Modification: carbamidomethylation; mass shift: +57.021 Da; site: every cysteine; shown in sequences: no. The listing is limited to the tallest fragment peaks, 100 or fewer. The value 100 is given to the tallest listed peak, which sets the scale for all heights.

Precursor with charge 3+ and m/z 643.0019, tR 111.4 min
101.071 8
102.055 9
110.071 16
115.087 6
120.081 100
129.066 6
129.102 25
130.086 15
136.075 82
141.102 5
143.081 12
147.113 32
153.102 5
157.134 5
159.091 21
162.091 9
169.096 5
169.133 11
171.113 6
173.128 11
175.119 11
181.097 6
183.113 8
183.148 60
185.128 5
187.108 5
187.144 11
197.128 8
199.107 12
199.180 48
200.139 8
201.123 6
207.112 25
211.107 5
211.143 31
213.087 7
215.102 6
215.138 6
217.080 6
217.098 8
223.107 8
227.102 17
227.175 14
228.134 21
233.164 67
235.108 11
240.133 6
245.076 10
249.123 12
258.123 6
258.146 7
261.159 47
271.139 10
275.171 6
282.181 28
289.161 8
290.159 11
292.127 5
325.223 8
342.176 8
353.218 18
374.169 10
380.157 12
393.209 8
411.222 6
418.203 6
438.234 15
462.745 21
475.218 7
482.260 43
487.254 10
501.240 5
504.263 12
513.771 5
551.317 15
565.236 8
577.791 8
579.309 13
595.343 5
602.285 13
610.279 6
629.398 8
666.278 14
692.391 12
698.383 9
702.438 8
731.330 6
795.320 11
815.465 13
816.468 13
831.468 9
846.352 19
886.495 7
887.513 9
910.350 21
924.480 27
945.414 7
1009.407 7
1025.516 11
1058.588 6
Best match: LLPIAAEPLVDETM[Oxidation]ENR [90%]
PTMs: oxidation on M14 | Formula: C83H139N21O29S | Theoretical neutral mass: 1925.9768 Da | Error: +3.7 ppm | Explained intensity: 14% | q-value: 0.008 | Precursor neutral mass: 1925.984 Da | Order not fixed by the main ion series: P3-E7, P8-L9
Ions assigned:
175.119	y1
289.161	y2
418.203	y3
565.236	y4
666.278	y5
795.320	y6
910.350	y7
1009.407	y8
610.279	y10(2+)
227.175	b2
501.240	y4-CH4SO
602.285	y5-CH4SO
731.330	y6-CH4SO
846.352	y7-CH4SO
199.180	a2
102.055	imm(E)

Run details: The proteins were cleaved with trypsin. The instrument in this experiment was Q Exactive; ions were fragmented by HCD.